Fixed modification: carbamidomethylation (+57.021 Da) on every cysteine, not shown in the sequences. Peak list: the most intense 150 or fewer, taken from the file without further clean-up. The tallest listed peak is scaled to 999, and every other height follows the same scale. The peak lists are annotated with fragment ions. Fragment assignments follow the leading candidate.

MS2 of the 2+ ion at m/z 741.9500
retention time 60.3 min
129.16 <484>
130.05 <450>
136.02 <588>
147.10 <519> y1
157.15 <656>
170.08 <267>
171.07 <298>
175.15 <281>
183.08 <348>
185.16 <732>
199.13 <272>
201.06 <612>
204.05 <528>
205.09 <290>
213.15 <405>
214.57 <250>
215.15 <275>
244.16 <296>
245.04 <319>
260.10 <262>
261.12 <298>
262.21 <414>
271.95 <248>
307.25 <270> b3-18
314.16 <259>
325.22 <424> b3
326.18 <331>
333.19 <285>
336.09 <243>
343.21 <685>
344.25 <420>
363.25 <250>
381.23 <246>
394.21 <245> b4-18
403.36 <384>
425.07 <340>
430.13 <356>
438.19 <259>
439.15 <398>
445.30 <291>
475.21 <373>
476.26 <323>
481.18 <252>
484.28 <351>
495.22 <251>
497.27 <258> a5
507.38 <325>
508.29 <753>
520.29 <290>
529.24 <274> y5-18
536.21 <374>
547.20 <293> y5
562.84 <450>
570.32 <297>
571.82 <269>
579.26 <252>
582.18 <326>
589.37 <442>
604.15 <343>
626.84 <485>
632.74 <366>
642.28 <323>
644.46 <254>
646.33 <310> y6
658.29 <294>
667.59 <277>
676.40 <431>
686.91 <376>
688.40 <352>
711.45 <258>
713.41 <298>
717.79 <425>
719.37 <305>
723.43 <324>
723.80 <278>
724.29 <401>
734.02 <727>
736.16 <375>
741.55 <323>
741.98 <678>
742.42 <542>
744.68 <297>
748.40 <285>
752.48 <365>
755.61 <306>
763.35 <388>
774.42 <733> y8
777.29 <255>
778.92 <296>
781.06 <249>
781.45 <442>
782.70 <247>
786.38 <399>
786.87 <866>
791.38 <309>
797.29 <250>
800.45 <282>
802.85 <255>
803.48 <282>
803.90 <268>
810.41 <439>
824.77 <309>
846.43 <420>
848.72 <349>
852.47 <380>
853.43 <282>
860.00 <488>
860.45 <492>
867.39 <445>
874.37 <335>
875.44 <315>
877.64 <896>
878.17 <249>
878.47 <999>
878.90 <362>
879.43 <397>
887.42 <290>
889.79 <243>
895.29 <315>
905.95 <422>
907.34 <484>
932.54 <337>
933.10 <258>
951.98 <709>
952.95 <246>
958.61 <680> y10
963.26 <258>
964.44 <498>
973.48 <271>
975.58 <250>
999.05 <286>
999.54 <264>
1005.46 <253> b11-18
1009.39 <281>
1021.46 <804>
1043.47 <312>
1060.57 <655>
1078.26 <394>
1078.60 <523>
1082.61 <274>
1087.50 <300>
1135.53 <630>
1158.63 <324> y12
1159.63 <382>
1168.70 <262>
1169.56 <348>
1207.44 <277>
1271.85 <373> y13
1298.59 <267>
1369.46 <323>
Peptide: NPLSIIAAGVSLISK (highly likely, 90%)
Mods: none
Molecular formula: C67H119N17O20
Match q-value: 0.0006
Protein: Histidine kinase (Nmar_1440, A9A3S4)
Position in protein: 235-249
Protein's organism: Nitrosopumilus maritimus
Precursor neutral mass: 1481.885 Da
Order taken from the database: N1-P2, S4-I5, I6-A7, A8-G9, S11-S14

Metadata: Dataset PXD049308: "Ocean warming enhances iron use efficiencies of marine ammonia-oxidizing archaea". The sample was obtained from Nitrosopumilus maritimus SCM1. Sample conditions: strain: SCM1; material: whole cells; medium: trace metal clean medium with 1 mM ammonia. The protease here was trypsin. Spectra were acquired on Orbitrap Fusion. Fragment masses are of low resolution, good to about 0.5 m/z.